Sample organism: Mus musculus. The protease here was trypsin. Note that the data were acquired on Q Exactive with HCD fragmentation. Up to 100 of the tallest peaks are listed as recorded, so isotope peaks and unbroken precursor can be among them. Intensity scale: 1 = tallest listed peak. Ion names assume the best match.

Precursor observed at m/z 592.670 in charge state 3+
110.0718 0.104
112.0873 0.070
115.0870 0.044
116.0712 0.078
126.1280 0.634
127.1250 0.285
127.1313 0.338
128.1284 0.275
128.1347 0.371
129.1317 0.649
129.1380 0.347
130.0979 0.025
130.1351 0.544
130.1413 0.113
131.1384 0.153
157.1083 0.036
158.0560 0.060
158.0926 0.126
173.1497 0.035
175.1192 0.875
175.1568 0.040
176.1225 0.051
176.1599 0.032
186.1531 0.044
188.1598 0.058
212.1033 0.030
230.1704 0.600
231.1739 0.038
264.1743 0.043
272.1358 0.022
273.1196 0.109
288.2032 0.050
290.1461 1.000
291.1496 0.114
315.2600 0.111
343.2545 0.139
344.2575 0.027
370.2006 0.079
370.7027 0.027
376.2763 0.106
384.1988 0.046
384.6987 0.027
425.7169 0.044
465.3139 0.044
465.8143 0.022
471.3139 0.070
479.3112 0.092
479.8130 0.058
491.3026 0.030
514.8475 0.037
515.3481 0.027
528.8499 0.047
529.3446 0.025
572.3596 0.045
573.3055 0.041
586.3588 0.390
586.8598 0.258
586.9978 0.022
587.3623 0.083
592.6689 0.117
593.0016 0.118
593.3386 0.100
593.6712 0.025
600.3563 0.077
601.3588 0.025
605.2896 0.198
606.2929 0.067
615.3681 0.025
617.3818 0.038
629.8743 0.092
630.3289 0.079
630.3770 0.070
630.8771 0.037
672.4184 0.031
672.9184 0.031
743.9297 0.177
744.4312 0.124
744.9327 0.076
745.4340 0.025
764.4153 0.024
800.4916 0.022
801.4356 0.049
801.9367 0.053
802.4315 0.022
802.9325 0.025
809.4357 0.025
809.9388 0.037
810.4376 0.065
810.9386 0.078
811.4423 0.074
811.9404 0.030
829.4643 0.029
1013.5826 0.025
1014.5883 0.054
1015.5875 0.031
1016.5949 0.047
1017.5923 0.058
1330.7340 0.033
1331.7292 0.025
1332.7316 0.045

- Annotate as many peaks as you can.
  - y1, 175.1192
- y2, 290.1461
- y5, 605.2896
- b1, 343.2545
- b2, 471.3139
- b3, 600.3563
- b4++, 479.3112
- b5++, 528.8499
- b6++, 586.3588
- b7++, 629.8743
- b9++, 743.9297
- y1-H2O, 157.1083
- y1-NH3, 158.0926
- y2-H2O, 272.1358
- y2-NH3, 273.1196
- a1, 315.2600
- a3, 572.3596
- precursor-NH3+++, 586.9978
- precursor+++, 592.6689
- internal-QEK(tmt), 615.3681
- immonium R-NH3, 112.0873
- tag ion, 230.1704
- reporter ion, 126.1280
- reporter ion, 127.1250
- reporter ion, 127.1313
- reporter ion, 128.1284
- reporter ion, 128.1347
- reporter ion, 129.1317
- reporter ion, 129.1380
- reporter ion, 130.1351
- reporter ion, 130.1413
- reporter ion, 131.1384
- y1 isotope, 176.1225
- tag ion isotope, 231.1739
- y2 isotope, 291.1496
- b1 isotope, 344.2575
- b4++ isotope, 479.8130
- b6++ isotope, 586.8598
- b6++ 2nd isotope, 587.3623
- precursor+++ isotope, 593.0016
- precursor+++ 2nd isotope, 593.3386
- precursor+++ 3rd isotope, 593.6712
- b3 isotope, 601.3588
- y5 isotope, 606.2929
- b7++ isotope, 630.3770
- b7++ 2nd isotope, 630.8771
- b9++ isotope, 744.4312
- b9++ 2nd isotope, 744.9327
- b9++ 3rd isotope, 745.4340

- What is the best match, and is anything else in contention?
  (tmt)-IQEK(tmt)VDSIDDR, 99%